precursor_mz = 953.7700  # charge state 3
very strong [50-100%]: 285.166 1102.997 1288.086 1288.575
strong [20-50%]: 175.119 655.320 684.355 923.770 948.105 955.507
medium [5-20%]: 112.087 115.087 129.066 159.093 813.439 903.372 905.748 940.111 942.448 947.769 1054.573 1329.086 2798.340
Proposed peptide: GARPSGEPGC(cam)SC(cam)AQPAAEVAAPGWAQVR with a sodium ion in place of a proton (+21.982 Da); the site is not settled
Reliability: 40%
Competing matches: none
Precursor neutral mass: 2858.288 Da
Interpreted peaks: 112.087 -> immonium R-NH3 | 129.066 -> b(2) | 159.093 -> immonium W | 175.119 -> y(1) | 285.166 -> b(3) | 655.320 -> b(7) | 813.439 -> y(7) | 903.372 -> b(18)²⁺ | 947.769 -> precursor-H2O³⁺ | 948.105 -> precursor-NH3³⁺ | 955.507 -> y(9) | 1054.573 -> y(10) | 1102.997 -> y(21)²⁺ | 1288.086 -> y(25)²⁺

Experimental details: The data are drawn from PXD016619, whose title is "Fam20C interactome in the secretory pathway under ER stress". In terms of species, the sample is from Homo sapiens. Conditions of this sample: strain: HepG2; material: cells; genotype: FLAG-tagged Fam20C overexpression; extract: anti-FLAG immunoprecipitation, in-gel digest. enzyme=trypsin. MS instrument: Q Exactive | fragmentation: HCD.